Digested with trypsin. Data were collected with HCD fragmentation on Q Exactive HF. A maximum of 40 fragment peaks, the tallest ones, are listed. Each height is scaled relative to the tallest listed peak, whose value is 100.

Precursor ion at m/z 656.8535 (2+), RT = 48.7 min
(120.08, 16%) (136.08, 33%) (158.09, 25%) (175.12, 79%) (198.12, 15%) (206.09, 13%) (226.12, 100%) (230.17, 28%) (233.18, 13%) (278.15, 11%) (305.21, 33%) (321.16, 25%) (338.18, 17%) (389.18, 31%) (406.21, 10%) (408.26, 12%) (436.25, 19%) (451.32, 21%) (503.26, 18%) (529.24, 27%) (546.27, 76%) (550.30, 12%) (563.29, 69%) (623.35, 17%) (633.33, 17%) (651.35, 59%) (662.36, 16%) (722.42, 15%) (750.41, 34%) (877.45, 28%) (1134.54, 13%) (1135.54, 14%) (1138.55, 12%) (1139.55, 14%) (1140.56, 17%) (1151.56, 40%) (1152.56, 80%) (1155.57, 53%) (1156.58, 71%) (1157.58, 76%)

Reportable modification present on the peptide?
Yep: a TMTpro tag on the N-terminus.

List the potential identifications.
[+304.2071]-MGGTVPQYR (near certain)

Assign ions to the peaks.
int(PQ) (226.12), y1 (175.12), y4-NH3 (546.27), y4 (563.29), b4 (651.35), b5 (750.41), tag ion (305.21), imm Y (136.08), int(PQY) (389.18), y8 (877.45), y1-NH3 (158.09), y2-NH3 (321.16), b1 (436.25), y2 (338.18), b4-H2O (633.33), a4 (623.35), y5 (662.36), a5 (722.42), int(PQ-CO) (198.12), b3 (550.30), a1 (408.26)

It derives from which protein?
Glycine N-acyltransferase (Glyat, Q5PQT3), residues 230 to 238.

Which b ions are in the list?
b1, b3, b4 and b5.